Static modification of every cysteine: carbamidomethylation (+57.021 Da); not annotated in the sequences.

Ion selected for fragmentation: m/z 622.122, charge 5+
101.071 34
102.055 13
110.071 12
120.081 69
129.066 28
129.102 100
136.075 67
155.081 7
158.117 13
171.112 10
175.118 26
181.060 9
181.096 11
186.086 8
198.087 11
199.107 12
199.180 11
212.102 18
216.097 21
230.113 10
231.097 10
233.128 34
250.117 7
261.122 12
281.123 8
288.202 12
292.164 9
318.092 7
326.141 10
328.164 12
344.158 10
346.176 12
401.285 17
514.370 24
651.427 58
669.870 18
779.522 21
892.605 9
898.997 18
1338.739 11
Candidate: GATNPYTEANYKPTFLSDDELKHLILR
Chance of being right: 90%
Modified residues: none
Intensity explained: 81%
From protein: Basic helix-loop-helix ARNT-like protein 1 (BMAL1, O00327)
Residues: 127-153
Species: Homo sapiens
Order not shown by the fragments: G1-A2, P5-K12, P13-L16, S17-E20
Annotation:
175.118 → y1
288.202 → y2
401.285 → y3
514.370 → y4
651.427 → y5
779.522 → y6
892.605 → y7
1338.739 → y11
669.870 → y11^2
898.997 → y15^2
129.066 → b2
230.113 → b3
344.158 → b4
212.102 → b3-18
326.141 → b4-18
101.071 → a2
171.112 → PT-28 internal
181.096 → PT-18 internal
186.086 → AN internal
198.087 → TN-18 internal
199.107 → PT internal
216.097 → TN internal
231.097 → TE internal
233.128 → PY-28 internal
261.122 → PY internal
292.164 → YK internal
318.092 → SDD internal
328.164 → PTF-18 internal
346.176 → PTF internal
102.055 → immonium E
110.071 → immonium H
120.081 → immonium F
136.075 → immonium Y

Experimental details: The sample was sourced from Homo sapiens. The proteins had been digested by trypsin. MS/MS on Q Exactive, fragmentation by HCD.